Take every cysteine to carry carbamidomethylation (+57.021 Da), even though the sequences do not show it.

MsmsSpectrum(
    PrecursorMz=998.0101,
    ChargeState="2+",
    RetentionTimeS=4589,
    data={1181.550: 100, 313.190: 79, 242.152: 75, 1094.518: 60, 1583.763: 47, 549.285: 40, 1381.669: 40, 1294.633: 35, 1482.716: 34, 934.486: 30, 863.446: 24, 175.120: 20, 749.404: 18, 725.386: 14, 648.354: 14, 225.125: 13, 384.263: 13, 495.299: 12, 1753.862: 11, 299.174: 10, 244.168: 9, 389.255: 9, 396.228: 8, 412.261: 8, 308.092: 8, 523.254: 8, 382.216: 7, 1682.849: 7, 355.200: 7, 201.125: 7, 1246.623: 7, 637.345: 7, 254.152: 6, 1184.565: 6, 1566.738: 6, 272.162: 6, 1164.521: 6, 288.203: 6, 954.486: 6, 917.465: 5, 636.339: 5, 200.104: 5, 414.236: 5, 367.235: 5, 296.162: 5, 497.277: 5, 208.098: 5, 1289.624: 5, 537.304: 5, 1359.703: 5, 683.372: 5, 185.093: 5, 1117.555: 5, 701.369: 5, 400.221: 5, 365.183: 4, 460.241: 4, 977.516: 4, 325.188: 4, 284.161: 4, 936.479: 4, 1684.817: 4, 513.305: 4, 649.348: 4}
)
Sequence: LQAVTTSLSCANTVCTLR
Confidence in the match: 0.99
Lower-ranked matches: none in contention
Modified residues: only the fixed ones
Formula: C81H143N25O29S2
Calculated mass: 1993.9925 Da
Precursor mass error: +6.6 ppm
Matched intensity: 82%
Cleavages seen: 16 of 17
Neutral mass: 1994.006 Da
Stretches of unproven order: L1-Q2
Fragment matches:
y1: 175.120
QA internal: 200.104
VT internal: 201.125
b2-NH3: 225.125
b2: 242.152
AVT-H2O internal: 254.152
AVT internal: 272.162
y2: 288.203
b3-NH3: 296.162
QAV internal: 299.174
b3: 313.190
a4: 384.263
y3: 389.255
QAVT internal: 400.221
b4: 412.261
b5-H2O: 495.299
b5: 513.305
y4: 549.285
y5: 648.354
b7-H2O: 683.372
y6: 749.404
y7: 863.446
y8-NH3: 917.465
y8: 934.486
y9: 1094.518
y10-NH3: 1164.521
y10: 1181.550
b12: 1246.623
y11: 1294.633
y12: 1381.669
y13: 1482.716
y14-NH3: 1566.738
y14: 1583.763
y15: 1682.849
y16: 1753.862

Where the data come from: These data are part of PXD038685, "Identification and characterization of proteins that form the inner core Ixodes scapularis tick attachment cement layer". Species in the dataset: Ixodes scapularis and Oryctolagus cuniculus. Laser-captured cement from skin cryosections extracted in urea buffer, reduced (TCEP), alkylated (iodoacetamide), trypsin-digested in solution; nanoflow reversed-phase C18 LC-MS/MS on Easy NanoLC II with Q Exactive, searched against tick and rabbit proteins. Recorded for this sample: extract: urea protein extract, trypsin digest. Enzyme: trypsin. Instrument = Q Exactive HF.